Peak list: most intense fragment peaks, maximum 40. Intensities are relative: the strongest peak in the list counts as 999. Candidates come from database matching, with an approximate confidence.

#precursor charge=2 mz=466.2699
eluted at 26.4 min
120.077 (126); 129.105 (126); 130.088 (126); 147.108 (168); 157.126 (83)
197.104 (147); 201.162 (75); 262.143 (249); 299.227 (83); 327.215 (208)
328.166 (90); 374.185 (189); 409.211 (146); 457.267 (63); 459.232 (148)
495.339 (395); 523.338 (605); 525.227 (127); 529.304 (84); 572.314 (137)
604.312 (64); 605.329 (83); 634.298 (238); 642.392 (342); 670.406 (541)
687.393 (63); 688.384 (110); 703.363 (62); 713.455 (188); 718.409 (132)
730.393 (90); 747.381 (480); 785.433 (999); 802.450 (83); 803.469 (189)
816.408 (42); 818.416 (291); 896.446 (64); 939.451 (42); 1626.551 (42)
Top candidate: GRIPVFDK
Certainty: 50%
Could also be: GRLPVFDK (confidence 50%)
These differ only by I and L, which have the same mass.
Measured neutral mass: 930.525 Da
Peak identities, assuming the first:
130.088,y1-NH3
197.104,b2-NH3
262.143,y2
327.215,b3
409.211,y3
457.267,precursor-H2O++
495.339,a5
523.338,b5
605.329,y5
670.406,b6
718.409,y6
785.433,b7

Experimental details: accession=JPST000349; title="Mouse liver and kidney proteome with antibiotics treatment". The sample originates from Mus musculus. Enzyme: trypsin. MS used: TripleTOF 5600.